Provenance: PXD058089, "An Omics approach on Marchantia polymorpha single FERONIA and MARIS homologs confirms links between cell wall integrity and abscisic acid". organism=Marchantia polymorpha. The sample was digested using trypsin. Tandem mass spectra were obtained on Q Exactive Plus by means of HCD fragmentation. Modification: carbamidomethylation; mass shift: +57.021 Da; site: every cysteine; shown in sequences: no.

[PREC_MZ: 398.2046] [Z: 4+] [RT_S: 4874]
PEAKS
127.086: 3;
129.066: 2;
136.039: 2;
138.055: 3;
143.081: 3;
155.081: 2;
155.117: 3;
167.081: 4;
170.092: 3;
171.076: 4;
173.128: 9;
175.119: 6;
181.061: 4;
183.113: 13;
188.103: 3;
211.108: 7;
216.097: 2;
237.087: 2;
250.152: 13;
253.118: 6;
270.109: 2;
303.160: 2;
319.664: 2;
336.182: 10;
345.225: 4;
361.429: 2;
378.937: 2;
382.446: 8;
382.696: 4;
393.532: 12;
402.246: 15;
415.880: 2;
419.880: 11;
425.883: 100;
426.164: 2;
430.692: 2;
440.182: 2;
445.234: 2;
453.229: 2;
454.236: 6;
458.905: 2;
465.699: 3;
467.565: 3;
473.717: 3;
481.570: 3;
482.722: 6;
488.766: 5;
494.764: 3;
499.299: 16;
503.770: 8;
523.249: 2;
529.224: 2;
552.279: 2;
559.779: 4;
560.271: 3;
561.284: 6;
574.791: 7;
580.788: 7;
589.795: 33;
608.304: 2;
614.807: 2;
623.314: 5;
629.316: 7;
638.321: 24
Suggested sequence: unassigned